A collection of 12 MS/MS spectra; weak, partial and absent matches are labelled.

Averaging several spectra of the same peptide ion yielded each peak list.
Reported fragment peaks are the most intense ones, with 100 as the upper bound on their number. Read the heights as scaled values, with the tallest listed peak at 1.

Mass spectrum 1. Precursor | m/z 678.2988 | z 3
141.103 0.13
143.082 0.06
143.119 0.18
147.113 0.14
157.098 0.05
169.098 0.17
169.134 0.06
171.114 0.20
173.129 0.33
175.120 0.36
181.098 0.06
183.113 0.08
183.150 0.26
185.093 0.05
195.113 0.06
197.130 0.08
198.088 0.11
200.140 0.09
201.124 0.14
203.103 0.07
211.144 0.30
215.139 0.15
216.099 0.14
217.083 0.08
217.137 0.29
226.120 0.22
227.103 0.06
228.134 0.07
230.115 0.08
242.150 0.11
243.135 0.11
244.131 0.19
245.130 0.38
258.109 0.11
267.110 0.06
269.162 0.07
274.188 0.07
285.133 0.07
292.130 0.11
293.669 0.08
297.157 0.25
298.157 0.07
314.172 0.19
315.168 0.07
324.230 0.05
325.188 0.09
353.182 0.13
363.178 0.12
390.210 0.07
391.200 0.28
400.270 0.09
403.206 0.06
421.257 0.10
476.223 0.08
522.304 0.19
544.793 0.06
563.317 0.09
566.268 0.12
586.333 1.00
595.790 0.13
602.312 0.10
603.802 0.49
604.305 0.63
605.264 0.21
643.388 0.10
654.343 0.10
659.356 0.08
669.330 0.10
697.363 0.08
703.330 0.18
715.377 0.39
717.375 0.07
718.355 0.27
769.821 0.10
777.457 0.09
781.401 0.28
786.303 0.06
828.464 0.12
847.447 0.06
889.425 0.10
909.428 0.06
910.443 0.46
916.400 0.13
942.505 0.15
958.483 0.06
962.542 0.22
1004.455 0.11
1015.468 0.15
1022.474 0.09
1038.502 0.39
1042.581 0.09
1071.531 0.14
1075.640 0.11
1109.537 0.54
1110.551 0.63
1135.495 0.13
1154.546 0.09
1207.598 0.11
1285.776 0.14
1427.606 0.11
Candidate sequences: {"NTVYQEYMDSVHYNNR": 0.90}
Molecular formula: C87H125N25O30S | Protein match: Cytochrome c-type protein NapC (napC, P0ABL5) | Protein positions: 65-80
Ions assigned: 175.12 y1, 198.09 b2-H2O, 216.10 b2, 297.16 b3-H2O, 298.16 b3-H2O isotope, 315.17 b3, 403.21 y3, 566.27 y4, 703.33 y5, 769.82 y12-NH3++, 889.43 y7, 1004.46 y8, 1135.50 y9, 1427.61 y11

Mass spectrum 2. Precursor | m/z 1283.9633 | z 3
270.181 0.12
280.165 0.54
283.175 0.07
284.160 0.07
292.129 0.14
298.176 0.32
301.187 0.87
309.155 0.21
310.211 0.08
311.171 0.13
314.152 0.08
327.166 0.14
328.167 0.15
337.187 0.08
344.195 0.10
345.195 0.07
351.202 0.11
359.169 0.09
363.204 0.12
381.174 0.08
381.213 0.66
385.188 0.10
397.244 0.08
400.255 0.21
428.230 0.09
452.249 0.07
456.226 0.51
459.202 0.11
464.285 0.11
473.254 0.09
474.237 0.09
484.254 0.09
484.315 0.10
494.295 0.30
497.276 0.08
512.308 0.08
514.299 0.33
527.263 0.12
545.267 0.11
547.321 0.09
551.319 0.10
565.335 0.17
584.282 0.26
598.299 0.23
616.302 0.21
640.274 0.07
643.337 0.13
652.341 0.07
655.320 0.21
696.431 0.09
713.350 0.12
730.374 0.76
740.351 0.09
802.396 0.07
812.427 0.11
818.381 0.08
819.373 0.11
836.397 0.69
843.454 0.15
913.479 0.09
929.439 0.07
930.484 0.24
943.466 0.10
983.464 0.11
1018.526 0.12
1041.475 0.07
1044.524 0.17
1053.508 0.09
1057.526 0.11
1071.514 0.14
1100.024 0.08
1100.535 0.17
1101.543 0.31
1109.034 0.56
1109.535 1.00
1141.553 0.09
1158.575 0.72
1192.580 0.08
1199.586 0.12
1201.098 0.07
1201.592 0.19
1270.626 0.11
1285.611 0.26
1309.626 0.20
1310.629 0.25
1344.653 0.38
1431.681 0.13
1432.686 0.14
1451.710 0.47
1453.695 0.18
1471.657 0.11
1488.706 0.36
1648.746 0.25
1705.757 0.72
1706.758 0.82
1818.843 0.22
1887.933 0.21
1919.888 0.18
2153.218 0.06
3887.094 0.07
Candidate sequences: {"APSQGGIGDLYN(deam)FKLAPSLTLGC(cam)GSWGGNSISENVGPK": 0.50, "PASQGGIGDLYN(deam)FKLAPSLTLGC(cam)GSWGGNSISENVGPK": 0.25}
Ions assigned for the first candidate: 280.17 internal PSL-H2O, 283.18 y3-H2O, 284.16 y3-NH3, 298.18 internal PSL, 301.19 y3, 400.26 y4, 497.28 y5-NH3, 512.31 internal PSLTL, 514.30 y5, 643.34 y6, 713.35 y7-NH3, 730.37 y7, 843.45 y8, 930.48 y9, 1044.52 y10, 1100.02 y22-H2O++, 1100.54 y22-NH3++, 1101.54 y11, 1109.03 y22++, 1109.54 y22++ isotope, 1141.55 y12-NH3, 1158.58 y12, 1192.58 y24-NH3++, 1201.10 y24++, 1201.59 b24-NH3++, 1344.65 y13, 1431.68 y14, 1432.69 b14-NH3, 1451.71 b29-H2O++, 1488.71 y15, 1648.75 y16, 1705.76 y17, 1706.76 y17 isotope, 1818.84 y18, 1919.89 y19

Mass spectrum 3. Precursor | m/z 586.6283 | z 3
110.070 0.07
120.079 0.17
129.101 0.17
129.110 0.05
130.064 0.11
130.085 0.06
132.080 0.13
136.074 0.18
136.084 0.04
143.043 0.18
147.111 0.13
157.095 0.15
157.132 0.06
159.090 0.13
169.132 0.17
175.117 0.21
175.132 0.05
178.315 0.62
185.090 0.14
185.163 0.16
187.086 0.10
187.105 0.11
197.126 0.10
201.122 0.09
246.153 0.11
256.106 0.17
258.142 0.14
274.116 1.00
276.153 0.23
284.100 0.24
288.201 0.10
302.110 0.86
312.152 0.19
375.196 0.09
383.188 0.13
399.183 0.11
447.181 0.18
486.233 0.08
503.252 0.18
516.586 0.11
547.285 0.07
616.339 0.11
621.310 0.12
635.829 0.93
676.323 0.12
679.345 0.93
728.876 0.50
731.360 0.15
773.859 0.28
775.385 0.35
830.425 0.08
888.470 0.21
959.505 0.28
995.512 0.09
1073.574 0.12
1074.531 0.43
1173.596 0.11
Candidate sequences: {"N(deam)WVSPVDAIVERDEK": 0.99}
Molecular formula: C77H120N20O27 | Protein match: Leucine--tRNA ligase (leuS, P07813) | Protein positions: 584-598
Ions assigned: 129.10 y1-H2O, 129.11 Imm-R, 130.06 y2-NH3++, 130.09 y1-NH3, 147.11 y1, 157.10 internal SP-CO, 159.09 Imm-W, 169.13 internal PV-CO, 185.09 internal SP, 187.09 y3-H2O++, 187.11 internal VS, 197.13 internal PV, 258.14 y2-H2O, 274.12 a2, 276.15 y2, 284.10 b2-H2O, 302.11 b2, 312.15 internal PVD, 383.19 internal PVDA, 399.18 internal SPVD, 635.83 y11++, 676.32 y5, 679.35 y12++, 728.88 y13++, 775.39 y6, 888.47 y7, 959.51 y8, 1074.53 y9, 1173.60 y10

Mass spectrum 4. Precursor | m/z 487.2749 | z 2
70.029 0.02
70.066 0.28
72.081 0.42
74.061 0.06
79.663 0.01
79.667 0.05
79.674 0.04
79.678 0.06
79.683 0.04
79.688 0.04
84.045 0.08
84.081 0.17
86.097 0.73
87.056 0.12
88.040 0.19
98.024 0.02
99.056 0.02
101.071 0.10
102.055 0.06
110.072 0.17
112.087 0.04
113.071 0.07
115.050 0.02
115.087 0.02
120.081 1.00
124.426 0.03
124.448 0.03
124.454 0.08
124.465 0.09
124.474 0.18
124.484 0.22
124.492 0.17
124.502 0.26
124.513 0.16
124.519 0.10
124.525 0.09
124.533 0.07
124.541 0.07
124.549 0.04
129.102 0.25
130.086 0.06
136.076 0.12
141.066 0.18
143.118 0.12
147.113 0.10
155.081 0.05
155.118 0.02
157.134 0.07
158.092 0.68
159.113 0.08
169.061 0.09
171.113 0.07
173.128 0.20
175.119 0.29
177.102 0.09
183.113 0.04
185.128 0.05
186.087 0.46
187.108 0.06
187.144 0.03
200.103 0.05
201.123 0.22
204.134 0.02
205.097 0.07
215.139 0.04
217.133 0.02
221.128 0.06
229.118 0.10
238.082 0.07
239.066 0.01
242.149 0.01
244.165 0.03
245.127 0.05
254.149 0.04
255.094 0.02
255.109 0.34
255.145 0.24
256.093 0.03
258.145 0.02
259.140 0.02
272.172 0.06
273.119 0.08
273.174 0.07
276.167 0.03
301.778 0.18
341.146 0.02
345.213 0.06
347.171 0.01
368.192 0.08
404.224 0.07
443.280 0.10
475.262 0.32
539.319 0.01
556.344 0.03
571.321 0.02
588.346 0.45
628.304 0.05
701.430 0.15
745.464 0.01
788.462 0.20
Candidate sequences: {"NASIIAQTR": 0.99}
Molecular formula: C40H72N14O14
Ions assigned: 74.06 Imm-T, 84.05 Imm-Q-NH3, 86.10 Imm-L/I, 87.06 a1, 101.07 Imm-Q, 112.09 Imm-R-NH3, 158.09 a2, 169.06 b2-NH3, 175.12 y1, 186.09 b2, 245.13 a3, 255.11 b3-H2O, 256.09 b3-NH3, 259.14 y2-NH3, 273.12 b3, 276.17 y2, 368.19 b4-H2O, 404.22 y3, 475.26 y4, 571.32 y5-NH3, 588.35 y5, 701.43 y6, 788.46 y7

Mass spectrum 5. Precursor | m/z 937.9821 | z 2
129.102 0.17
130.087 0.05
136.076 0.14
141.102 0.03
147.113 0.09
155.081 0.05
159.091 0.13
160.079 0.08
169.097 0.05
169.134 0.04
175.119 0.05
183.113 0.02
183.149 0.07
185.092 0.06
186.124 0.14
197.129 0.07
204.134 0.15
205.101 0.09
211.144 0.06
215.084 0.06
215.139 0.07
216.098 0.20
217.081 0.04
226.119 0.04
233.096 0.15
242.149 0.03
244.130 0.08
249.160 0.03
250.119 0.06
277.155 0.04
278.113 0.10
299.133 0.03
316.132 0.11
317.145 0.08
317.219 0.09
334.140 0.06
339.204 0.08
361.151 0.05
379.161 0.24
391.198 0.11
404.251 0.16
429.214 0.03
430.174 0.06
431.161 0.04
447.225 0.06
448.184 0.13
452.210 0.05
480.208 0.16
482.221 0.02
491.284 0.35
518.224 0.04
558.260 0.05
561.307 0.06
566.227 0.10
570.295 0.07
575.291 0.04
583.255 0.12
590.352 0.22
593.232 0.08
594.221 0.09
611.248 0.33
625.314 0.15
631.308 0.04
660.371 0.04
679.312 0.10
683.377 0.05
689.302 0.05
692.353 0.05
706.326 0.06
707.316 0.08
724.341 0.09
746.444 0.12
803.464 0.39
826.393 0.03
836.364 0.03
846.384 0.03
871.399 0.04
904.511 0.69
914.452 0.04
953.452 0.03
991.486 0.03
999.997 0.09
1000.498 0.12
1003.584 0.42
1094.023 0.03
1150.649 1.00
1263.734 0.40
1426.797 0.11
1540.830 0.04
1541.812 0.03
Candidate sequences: {"MTTN(deam)YIFVTGGVVSSLGK": 0.99}
Molecular formula: C84H135N19O27S | Protein match: CTP synthase (pyrG, P0A7E5) | Protein positions: 1-18
Ions assigned: 129.10 y1-H2O, 130.09 y1-NH3, 136.08 Imm-Y, 147.11 y1, 186.12 y2-H2O, 204.13 y2, 205.10 a2, 215.08 b2-H2O, 216.10 internal TGG, 217.08 internal TN(deam), 233.10 b2, 249.16 internal YI-CO, 277.16 internal YI, 316.13 b3-H2O, 317.22 y3, 334.14 b3, 404.25 y4, 431.16 b4-H2O, 491.28 y5, 590.35 y6, 594.22 b5-H2O, 746.44 y8, 803.46 y9, 904.51 y10, 953.45 b8-H2O, 1003.58 y11, 1150.65 y12, 1263.73 y13, 1426.80 y14, 1541.81 y15

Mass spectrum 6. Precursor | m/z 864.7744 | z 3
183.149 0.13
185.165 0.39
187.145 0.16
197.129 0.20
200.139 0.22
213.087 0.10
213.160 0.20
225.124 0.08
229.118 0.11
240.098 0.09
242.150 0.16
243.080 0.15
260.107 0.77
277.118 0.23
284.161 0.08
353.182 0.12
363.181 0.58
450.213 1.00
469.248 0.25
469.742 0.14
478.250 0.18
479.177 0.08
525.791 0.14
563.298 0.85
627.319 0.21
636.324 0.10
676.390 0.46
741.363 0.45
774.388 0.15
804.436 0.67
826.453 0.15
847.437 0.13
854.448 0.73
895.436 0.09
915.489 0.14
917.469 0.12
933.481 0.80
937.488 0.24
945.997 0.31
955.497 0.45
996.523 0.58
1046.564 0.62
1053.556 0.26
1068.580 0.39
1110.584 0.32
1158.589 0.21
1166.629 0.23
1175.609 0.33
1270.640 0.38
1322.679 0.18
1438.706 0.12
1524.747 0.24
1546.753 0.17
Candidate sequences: {"NRENLNITLSDFELEQIISGMR": 0.99}
Molecular formula: C110H182N32O38S
Ions assigned: 242.15 internal QI, 277.12 internal FE, 363.18 y3, 450.21 y4, 469.25 b8-H2O++, 469.74 b8-NH3++, 478.25 b8++, 479.18 internal SDFE, 525.79 b9-H2O++, 563.30 y5, 627.32 b5, 741.36 b6, 804.44 y7, 826.45 a7, 854.45 b7, 917.47 y16-H2O++, 933.48 y8, 937.49 b8-H2O, 955.50 b8, 1046.56 y9, 1068.58 b9, 1158.59 y10-NH3, 1175.61 y10, 1270.64 b11, 1322.68 y11, 1524.75 y13, 1546.75 b13

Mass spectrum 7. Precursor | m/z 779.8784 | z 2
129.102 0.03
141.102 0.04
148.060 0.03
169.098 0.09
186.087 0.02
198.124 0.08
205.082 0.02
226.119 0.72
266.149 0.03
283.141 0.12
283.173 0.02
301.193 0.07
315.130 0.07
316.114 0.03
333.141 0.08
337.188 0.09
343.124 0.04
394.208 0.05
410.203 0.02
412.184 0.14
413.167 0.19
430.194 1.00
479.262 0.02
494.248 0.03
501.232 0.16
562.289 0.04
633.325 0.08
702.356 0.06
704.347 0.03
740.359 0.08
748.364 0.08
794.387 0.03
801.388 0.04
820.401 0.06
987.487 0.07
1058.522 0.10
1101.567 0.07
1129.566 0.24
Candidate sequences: {"PAPAPQADAPAAAPQGE": 0.99}
Molecular formula: C67H103N19O24
Ions assigned: 141.10 a2, 148.06 y1, 169.10 b2, 186.09 internal QG, 198.12 internal PQ-CO, 205.08 y2, 226.12 internal PQ, 266.15 b3, 283.14 internal PQG, 315.13 y3-H2O, 316.11 y3-NH3, 333.14 y3, 337.19 b4, 394.21 internal PAPQ, 412.18 y4-H2O, 413.17 y4-NH3, 430.19 y4, 501.23 y5, 740.36 y8, 748.36 b8, 801.39 b9-H2O, 987.49 b11, 1058.52 b12, 1101.57 a13, 1129.57 b13

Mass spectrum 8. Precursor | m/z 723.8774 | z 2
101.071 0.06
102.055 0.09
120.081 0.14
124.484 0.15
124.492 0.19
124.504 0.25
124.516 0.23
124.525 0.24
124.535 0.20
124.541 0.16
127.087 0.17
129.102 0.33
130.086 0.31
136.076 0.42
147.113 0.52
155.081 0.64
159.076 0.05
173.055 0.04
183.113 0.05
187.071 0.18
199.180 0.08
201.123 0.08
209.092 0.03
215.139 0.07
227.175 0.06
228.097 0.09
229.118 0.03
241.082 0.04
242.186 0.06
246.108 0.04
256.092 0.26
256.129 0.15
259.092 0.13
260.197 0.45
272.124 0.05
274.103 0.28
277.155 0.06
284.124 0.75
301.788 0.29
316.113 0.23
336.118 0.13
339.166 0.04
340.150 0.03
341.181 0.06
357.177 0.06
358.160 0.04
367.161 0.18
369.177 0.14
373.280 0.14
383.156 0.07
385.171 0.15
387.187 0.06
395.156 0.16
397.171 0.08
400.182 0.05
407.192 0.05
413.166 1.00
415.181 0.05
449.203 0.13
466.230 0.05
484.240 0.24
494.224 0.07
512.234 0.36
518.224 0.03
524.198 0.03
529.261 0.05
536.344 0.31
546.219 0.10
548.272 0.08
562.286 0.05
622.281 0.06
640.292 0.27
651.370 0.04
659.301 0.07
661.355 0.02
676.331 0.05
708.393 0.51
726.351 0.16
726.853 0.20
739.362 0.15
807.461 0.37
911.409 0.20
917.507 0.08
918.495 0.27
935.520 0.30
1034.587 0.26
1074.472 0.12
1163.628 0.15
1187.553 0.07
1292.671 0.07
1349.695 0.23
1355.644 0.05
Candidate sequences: {"PGEEVQVGDYLLK": 0.99}
Molecular formula: C65H103N15O22 | Protein match: UPF0053 protein YegH (yegH, P76389) | Protein positions: 488-500
Ions assigned: 101.07 Imm-Q, 102.06 Imm-E, 127.09 a2, 129.10 y1-H2O, 130.09 y1-NH3, 136.08 Imm-Y, 147.11 y1, 155.08 b2, 159.08 internal GE-CO, 173.06 internal GD, 187.07 internal GE, 199.18 internal LL-CO, 201.12 internal EV-CO, 227.18 internal LL, 229.12 internal EV, 241.08 internal EE-H2O, 242.19 y2-H2O, 256.13 a3, 259.09 internal EE, 260.20 y2, 272.12 internal VGD, 277.16 internal YL, 284.12 b3, 316.11 internal GEE, 336.12 internal GDY, 339.17 internal EVQ-H2O, 340.15 internal EEV-H2O, 357.18 internal EVQ, 358.16 internal EEV, 373.28 y3, 385.17 a4, 395.16 b4-H2O, 400.18 internal QVGD, 413.17 b4, 415.18 internal GEEV, 449.20 internal GDYL, 484.24 a5, 494.22 b5-H2O, 512.23 b5, 536.34 y4, 622.28 b6-H2O, 640.29 b6, 651.37 y5, 708.39 y6, 739.36 b7, 807.46 y7, 911.41 b9, 917.51 y8-H2O, 918.50 y8-NH3, 935.52 y8, 1034.59 y9, 1074.47 b10, 1163.63 y10, 1187.55 b11, 1292.67 y11, 1349.70 y12

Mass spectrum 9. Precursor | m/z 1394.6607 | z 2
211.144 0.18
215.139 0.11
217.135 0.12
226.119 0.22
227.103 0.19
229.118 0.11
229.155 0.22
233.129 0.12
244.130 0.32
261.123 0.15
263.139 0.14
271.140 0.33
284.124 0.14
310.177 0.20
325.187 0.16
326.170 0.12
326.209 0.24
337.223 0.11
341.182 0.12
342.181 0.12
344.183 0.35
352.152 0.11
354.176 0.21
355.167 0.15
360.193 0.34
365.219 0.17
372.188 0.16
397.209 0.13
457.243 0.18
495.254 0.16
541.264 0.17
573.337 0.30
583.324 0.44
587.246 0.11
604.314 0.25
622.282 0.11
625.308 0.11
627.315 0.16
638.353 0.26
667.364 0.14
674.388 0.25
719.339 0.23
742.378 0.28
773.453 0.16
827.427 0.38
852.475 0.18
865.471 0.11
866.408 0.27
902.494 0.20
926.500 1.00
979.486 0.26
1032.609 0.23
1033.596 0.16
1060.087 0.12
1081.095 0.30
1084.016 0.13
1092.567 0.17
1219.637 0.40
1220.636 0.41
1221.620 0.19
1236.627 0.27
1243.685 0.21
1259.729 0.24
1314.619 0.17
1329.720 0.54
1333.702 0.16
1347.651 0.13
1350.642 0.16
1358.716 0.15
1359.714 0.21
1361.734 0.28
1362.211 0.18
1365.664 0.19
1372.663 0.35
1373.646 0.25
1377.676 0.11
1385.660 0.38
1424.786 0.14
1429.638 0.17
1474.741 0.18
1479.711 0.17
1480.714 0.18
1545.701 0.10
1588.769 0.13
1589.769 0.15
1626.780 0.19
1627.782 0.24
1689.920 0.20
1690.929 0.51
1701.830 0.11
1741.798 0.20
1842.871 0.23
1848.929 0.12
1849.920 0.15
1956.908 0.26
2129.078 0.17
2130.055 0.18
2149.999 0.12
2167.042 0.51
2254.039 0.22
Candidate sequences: {"NGVTYSPINTDFNEGSLLFDFFYK": 0.99}
Molecular formula: C131H182N28O40
Ions assigned: 271.14 b3, 310.18 y2, 325.19 internal PIN, 352.15 internal TYS, 354.18 b4-H2O, 355.17 b4-NH3, 372.19 b4, 457.24 y3, 541.26 internal PINTD, 604.31 y4, 622.28 b6, 719.34 b7, 866.41 y6, 979.49 y7, 1084.02 y18++, 1092.57 y8, 1236.63 y10, 1347.65 y11-H2O, 1365.66 y11, 1385.66 precursor-H2O++, 1479.71 y12, 1480.71 y12 isotope, 1626.78 y13, 1627.78 y13 isotope, 1741.80 y14, 1842.87 y15, 1956.91 y16, 2150.00 y18-NH3, 2167.04 y18, 2254.04 y19

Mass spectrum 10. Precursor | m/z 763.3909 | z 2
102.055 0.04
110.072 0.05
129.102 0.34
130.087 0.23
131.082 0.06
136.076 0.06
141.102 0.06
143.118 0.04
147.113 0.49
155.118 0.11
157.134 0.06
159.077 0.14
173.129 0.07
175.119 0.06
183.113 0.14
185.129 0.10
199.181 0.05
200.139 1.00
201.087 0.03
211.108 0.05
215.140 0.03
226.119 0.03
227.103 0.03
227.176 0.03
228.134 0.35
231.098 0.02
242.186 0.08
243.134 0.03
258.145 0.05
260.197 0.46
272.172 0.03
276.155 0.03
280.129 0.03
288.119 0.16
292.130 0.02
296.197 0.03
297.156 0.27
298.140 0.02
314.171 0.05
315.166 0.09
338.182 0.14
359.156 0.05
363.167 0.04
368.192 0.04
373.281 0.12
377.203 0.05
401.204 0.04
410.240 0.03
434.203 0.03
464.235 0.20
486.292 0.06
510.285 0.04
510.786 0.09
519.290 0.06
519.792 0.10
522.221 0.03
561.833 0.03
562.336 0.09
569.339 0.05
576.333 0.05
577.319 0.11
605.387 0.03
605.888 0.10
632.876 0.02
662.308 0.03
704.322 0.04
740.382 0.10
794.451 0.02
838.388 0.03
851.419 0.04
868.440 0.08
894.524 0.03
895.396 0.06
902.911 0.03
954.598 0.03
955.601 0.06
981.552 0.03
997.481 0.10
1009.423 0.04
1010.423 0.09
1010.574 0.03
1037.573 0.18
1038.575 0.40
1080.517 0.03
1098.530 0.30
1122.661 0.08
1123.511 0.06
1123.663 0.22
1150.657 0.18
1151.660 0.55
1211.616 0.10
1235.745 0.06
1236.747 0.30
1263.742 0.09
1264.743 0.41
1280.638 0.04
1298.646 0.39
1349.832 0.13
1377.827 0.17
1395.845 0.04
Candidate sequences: {"NISITEQYLSTEK": 0.99}
Molecular formula: C66H108N16O25
Ions assigned: 102.06 Imm-E, 129.10 y1-H2O, 130.09 y1-NH3, 136.08 Imm-Y, 147.11 y1, 200.14 a2, 211.11 b2-NH3, 228.13 b2, 258.15 y2-H2O, 276.16 y2, 297.16 b3-H2O, 298.14 b3-NH3, 315.17 b3, 359.16 internal TEQ, 377.20 y3, 410.24 b4-H2O, 464.24 y4, 522.22 internal TEQY, 577.32 y5, 740.38 y6, 851.42 y7-NH3, 868.44 y7, 997.48 y8, 1080.52 y9-H2O, 1098.53 y9, 1211.62 y10, 1280.64 y11-H2O, 1298.65 y11

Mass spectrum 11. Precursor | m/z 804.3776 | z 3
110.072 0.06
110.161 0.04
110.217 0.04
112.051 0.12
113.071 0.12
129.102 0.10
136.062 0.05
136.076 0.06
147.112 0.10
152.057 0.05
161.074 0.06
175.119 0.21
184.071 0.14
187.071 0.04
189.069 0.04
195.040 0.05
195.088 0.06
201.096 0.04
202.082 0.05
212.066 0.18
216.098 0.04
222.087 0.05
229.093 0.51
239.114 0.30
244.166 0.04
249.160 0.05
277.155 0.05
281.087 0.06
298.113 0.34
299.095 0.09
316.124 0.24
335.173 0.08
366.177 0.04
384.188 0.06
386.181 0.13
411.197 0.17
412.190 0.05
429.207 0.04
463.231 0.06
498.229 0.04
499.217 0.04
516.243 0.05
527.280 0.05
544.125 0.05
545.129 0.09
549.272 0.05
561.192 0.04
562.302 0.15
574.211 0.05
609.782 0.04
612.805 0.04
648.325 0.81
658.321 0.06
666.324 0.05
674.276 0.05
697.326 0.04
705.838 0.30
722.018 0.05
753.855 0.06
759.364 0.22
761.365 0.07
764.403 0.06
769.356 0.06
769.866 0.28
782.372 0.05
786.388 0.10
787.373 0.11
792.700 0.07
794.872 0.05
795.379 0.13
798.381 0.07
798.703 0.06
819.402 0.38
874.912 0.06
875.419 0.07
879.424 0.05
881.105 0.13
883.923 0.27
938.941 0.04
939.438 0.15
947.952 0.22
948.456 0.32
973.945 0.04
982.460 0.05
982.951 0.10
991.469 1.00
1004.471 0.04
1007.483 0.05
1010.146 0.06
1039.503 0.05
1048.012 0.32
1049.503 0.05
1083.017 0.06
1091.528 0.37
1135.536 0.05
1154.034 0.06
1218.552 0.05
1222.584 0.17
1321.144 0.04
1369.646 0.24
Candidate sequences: {"N(deam)NSLSQEVQN(deam)AQHQREELER": 0.50, "NN(deam)SLSQEVQN(deam)AQHQREELER": 0.45}
Protein match: Cell division protein ZapB (zapB, P0AF36) | Protein positions: 36-55
Ions assigned for the first candidate: 110.07 Imm-H, 175.12 y1, 187.07 internal N(deam)A, 202.08 a2, 212.07 b2-H2O, 216.10 internal SQ, 299.10 b3-H2O, 499.22 b5-H2O, 612.81 y9++, 648.33 y10++, 697.33 y11-NH3++, 705.84 y11++, 769.87 y12++, 798.70 precursor-NH3+++, 819.40 y13++, 874.91 y14-H2O++, 875.42 y14-H2O++ isotope, 883.92 y14++, 938.94 y15-H2O++, 939.44 y15-NH3++, 947.95 y15++, 948.46 y15++ isotope, 982.46 y16-H2O++, 982.95 y16-NH3++, 991.47 y16++, 1039.50 y17-NH3++, 1048.01 y17++, 1083.02 y18-NH3++, 1091.53 y18++

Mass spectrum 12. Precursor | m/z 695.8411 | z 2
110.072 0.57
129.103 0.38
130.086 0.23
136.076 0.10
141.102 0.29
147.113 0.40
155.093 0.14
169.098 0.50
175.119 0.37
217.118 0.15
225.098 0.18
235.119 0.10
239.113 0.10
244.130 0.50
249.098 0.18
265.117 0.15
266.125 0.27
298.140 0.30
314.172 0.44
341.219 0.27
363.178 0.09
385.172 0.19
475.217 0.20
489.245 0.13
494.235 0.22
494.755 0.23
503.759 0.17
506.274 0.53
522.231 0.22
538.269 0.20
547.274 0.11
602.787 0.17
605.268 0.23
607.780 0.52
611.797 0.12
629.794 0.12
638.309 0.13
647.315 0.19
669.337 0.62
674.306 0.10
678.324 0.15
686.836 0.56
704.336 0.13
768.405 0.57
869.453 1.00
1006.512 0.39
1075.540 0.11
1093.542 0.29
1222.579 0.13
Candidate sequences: {"PAESHTVYPAYR": 0.99}
Molecular formula: C63H91N17O19
Ions assigned: 110.07 Imm-H, 136.08 Imm-Y, 141.10 a2, 169.10 b2, 175.12 y1, 225.10 internal SH, 239.11 internal HT, 298.14 b3, 385.17 b4, 489.25 y4-NH3, 494.24 a5, 494.76 y8-H2O++, 503.76 y8++, 506.27 y4, 522.23 b5, 538.27 y9-H2O++, 547.27 y9++, 602.79 y10-H2O++, 605.27 b6-H2O, 611.80 y10++, 638.31 y11-H2O++, 647.32 y11++, 669.34 y5, 686.84 precursor-H2O++, 704.34 b7-H2O, 768.41 y6, 869.45 y7, 1006.51 y8, 1075.54 y9-H2O, 1093.54 y9, 1222.58 y10

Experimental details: The specimen is from Escherichia coli. The fragmentation method was HCD.